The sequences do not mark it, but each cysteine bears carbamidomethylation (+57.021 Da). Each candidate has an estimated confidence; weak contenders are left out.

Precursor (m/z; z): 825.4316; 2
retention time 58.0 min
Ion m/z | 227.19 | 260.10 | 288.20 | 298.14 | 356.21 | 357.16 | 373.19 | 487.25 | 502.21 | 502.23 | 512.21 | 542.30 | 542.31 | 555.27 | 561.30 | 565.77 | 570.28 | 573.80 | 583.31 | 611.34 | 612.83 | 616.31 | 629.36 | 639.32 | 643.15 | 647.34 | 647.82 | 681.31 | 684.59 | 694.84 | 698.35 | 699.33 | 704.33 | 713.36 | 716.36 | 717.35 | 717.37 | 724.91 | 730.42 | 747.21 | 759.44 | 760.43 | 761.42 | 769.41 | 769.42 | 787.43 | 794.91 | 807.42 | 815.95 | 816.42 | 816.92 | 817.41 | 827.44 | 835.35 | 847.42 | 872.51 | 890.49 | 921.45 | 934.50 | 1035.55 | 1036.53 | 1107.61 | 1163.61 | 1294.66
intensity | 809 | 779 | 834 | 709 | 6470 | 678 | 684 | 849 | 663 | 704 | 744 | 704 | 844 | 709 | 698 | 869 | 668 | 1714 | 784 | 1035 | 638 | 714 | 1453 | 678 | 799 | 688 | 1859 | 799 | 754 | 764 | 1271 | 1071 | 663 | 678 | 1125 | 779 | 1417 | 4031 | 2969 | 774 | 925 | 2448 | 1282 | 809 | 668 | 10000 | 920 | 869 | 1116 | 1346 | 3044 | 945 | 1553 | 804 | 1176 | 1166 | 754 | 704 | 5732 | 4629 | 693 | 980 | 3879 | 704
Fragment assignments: 288.20 = y(2) +LR | 629.36 = y(5) +NNL | 730.42 = y(6) +T | 787.43 = y(7) +G | 934.50 = y(8) +F | 1035.55 = y(9) +T | 1163.61 = y(10) +Q | 1294.66 = y(11) +M | 647.82 = y(11)++ | 356.21 = b(3) +LLE | 487.25 = b(4) +M | 716.36 = b(6) +QT | 769.42 = y(7)-H2O | 573.80 = y(10)-NH3++ | 639.32 = y(11)-NH3++ | 698.35 = b(6)-H2O | 699.33 = b(6)-NH3 | 816.42 = parent-H2O++ | 816.92 = parent-NH3++ | 502.23 = int(LEMQ)
Peptide matches:
  LLEMQTFGTNNLLR (99%)
Modified residues: none
Formula: C72H120N20O22S
Monoisotopic mass: 1648.8607 Da
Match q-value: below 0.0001

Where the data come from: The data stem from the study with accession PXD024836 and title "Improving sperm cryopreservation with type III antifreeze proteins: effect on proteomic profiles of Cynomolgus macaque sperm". Recorded for this sample: organism: Macaca fascicularis; material: sperm. Proteins were cut into peptides with trypsin. MS/MS acquired on timsTOF Pro.